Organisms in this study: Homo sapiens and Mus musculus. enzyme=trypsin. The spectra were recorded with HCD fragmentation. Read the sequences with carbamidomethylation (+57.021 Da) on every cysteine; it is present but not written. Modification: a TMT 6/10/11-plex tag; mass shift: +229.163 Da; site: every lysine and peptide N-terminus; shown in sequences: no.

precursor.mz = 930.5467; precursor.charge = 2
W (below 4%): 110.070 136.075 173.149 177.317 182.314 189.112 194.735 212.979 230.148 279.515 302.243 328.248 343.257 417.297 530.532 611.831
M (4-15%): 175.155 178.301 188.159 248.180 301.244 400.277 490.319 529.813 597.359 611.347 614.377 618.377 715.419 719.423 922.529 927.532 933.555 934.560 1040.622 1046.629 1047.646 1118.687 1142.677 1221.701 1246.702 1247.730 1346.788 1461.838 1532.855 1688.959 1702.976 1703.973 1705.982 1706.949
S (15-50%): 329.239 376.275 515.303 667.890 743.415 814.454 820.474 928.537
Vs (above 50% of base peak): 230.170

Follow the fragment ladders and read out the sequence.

The neutral mass calculated from the precursor m/z 930.5467 and charge 2+ is 1859.079 Da.

y ladder from the C-terminus, baseline water + proton = 19.018:
y1 376.275: +357.257 = K(+229.16)
y2 490.319: +114.044 = N
y3 618.377: +128.058 = Q
y4 719.423: +101.046 = T
y5 820.474: +101.051 = T
y6 933.555: +113.081 = L/I
y7 1046.629: +113.074 = L/I
y9 1246.702: +200.073 = a mass that would fit A + E
Final y -> MH+: 613.38 = an unresolved gap

b ladder (N-terminus first), start = proton (1.007):
b1 329.239: +328.232 = V with the terminal +229.16
b2 400.277: +71.038 = A
b3 515.303: +115.026 = D
b4 614.377: +99.074 = V
b5 743.415: +129.038 = E
b6 814.454: +71.039 = A
b7 927.532: +113.078 = L/I
b8 1040.622: +113.090 = L/I

Peptide matched to the spectrum: VADVEALLTTQNK, computed mass 1859.077 Da. The masses do not tell L from I, so that choice is not read from the ladders.

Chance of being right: 99%
Peaks accounted for:
376.275 → y_1+
490.319 → y_2+
618.377 → y_3+
719.423 → y_4+
820.474 → y_5+
933.555 → y_6+
1046.629 → y_7+
1246.702 → y_9+
329.239 → b_1+
400.277 → b_2+
515.303 → b_3+
614.377 → b_4+
743.415 → b_5+
814.454 → b_6+
927.532 → b_7+
1040.622 → b_8+
301.244 → a_1+
715.419 → a_5+
230.170 → cleaved tag
928.537 → b_7+ isotope
934.560 → y_6+ isotope